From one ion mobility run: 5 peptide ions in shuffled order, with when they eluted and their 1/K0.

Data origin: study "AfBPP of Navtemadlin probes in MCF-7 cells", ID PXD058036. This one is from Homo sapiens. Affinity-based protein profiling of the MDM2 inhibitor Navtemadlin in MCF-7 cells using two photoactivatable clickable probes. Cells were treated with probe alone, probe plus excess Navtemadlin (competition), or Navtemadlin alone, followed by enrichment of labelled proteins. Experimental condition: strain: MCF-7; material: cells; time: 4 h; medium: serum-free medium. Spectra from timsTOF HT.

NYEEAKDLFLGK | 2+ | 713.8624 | 11.5 min | 1.019
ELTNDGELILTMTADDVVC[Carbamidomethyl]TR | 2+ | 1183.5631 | 20.3 min | 1.242
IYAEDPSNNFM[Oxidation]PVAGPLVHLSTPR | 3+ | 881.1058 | 15.4 min | 0.943
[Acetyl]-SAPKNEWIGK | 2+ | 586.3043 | 6.0 min | 0.880
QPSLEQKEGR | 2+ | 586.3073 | 6.0 min | 0.880